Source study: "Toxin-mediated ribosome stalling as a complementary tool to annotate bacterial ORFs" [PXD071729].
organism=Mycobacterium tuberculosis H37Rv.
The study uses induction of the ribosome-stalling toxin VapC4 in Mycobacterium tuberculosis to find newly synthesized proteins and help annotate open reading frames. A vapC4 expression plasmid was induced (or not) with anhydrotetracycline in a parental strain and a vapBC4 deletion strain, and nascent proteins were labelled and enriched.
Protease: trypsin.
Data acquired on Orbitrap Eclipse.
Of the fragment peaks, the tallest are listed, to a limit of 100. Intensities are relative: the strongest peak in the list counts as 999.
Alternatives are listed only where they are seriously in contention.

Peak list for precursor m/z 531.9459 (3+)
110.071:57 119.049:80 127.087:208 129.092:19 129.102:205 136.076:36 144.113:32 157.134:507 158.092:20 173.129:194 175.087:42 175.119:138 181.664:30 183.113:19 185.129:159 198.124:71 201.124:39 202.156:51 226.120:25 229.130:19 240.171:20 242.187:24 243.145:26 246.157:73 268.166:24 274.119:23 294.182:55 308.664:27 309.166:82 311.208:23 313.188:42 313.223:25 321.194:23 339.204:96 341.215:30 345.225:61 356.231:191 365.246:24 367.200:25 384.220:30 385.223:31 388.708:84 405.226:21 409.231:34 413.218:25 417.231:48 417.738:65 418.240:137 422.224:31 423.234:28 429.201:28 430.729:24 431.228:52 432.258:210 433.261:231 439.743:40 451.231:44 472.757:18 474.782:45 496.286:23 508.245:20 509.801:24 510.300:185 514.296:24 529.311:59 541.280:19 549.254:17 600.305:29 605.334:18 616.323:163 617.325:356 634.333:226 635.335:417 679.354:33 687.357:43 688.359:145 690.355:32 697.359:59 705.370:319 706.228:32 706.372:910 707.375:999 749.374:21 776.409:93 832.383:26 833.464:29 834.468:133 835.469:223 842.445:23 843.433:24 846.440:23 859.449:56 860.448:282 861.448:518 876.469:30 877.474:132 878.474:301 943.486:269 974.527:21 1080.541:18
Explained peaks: [(175.119, "y1 +R"), (432.258, "y4 +LGS"), (529.311, "y5 +P"), (846.440, "y8 +STE"), (943.486, "y9 +P"), (1080.541, "y10 +H"), (697.359, "y13++ +ELA"), (201.124, "b2 +TV"), (158.092, "y1-NH3"), (688.359, "y13-H2O++"), (183.113, "b2-H2O"), (173.129, "a2"), (110.071, "immonium H")]
Top candidate: TVELAHPSTEPLGSR
Assignment confidence: probable
Alternatives: none close
Monoisotopic mass: 1592.8158 Da; Precursor mass error: +0.0 ppm; Explained intensity: 12%; Observed mass: 1592.816 Da; Stretches of unproven order: T1-V2, E3-A5, S8-E10, L12-S14